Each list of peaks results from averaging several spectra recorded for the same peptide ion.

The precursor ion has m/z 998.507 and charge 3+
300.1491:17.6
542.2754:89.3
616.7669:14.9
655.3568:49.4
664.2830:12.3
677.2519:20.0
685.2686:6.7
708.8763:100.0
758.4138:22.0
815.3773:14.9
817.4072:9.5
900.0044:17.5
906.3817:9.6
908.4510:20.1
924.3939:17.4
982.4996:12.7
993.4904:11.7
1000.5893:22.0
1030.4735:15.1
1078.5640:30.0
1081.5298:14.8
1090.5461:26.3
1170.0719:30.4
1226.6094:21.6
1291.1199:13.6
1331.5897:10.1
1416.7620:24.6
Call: ALDLEIC(cam)SQSDVFVPAVAGLFYGHVTGK
Estimated confidence: 0.90
Next best: none found
Mods: carbamidomethylation on C7; Elemental formula: C136H209N33O41S; Theoretical neutral mass: 2992.5004 Da; Explained intensity: 74%; Bond coverage: 11 of 27; Residues the ladder does not order: A1-D3, S8-Q9, S10-V12, P15-A18, G19-L20, F21-K28
Matched peaks:
y14 2+	708.8763
b5	542.2754
b6	655.3568
y22 2+	1170.0719
y10	1078.5640
y14	1416.7620
y15 2+	758.4138
y23 2+	1226.6094
y8	908.4510
b3	300.1491
b9	1030.4735
b7	815.3773
y21-NH3 2+	1081.5298
y24 2+	1291.1199
y19 2+	982.4996
b12	1331.5897

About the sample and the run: Biological source: Zea mays. Ions fragmented via CID.